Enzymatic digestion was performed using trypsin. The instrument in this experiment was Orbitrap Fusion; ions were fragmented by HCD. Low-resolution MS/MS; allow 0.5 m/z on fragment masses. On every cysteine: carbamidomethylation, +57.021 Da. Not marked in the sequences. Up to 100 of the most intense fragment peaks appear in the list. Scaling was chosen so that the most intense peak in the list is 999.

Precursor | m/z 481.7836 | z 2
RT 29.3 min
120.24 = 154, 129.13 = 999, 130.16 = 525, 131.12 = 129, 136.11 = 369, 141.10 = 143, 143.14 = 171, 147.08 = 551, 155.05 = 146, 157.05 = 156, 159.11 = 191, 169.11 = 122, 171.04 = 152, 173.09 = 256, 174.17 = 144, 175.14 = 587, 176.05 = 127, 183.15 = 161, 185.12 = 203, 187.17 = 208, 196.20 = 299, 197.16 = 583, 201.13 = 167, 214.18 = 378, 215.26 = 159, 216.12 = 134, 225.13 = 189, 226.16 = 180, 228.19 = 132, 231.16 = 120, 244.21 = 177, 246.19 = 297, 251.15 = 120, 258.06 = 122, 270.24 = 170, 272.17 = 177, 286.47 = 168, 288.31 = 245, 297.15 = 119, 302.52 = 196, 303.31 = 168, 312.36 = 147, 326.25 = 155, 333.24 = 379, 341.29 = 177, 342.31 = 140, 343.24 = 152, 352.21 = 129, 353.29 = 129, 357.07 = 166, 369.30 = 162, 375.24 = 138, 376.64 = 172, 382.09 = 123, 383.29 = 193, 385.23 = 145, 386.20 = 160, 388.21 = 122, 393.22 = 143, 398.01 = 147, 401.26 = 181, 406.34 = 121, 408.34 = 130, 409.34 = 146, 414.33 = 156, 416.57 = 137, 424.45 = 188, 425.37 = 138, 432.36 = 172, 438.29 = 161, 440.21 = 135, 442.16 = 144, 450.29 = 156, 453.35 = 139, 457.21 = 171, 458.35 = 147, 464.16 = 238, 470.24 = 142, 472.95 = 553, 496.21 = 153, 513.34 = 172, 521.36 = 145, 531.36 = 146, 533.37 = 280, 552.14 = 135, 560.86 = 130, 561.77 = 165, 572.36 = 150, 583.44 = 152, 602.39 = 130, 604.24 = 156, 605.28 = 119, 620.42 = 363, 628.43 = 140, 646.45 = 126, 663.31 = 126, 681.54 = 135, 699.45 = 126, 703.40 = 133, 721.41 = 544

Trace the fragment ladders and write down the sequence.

From precursor m/z 481.7836 and charge 2+, the neutral mass comes to 961.553 Da.

The y series goes from the C-terminus, and its starting value is water plus a proton (19.018):
y1 147.08: +128.06 = K/Q
y2 246.19: +99.11 = V
y3 333.24: +87.05 = S
y4 432.36: +99.12 = V
y5 533.37: +101.01 = T
y6 620.42: +87.05 = S
y7 721.41: +100.99 = T
Step from the last y ion to MH+: 241.15 = possibly K/Q + L/I

Stepping through the b ions from the N-terminus, beginning from a proton (1.007):
b 343.24: +342.23 = possibly R + W
b 531.36: +188.12 = possibly G + M, or S + T

So far the sequence reads <241.15>TSTVSV(K/Q), with masses in place of the unread parts.

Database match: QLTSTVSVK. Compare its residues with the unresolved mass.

The gap of 241.15 is QL, calculated 241.143.
Total: 961.544 Da calculated, 961.553 Da from the precursor.

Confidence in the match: 99%
Fragment ions: 129.13 [y1-H2O], 147.08 [y1], 214.18 [a2], 225.13 [b2-NH3], 228.19 [y2-H2O], 246.19 [y2], 333.24 [y3], 343.24 [b3], 432.36 [y4], 472.95 [precursor-H2O++], 531.36 [b5], 533.37 [y5], 620.42 [y6], 721.41 [y7]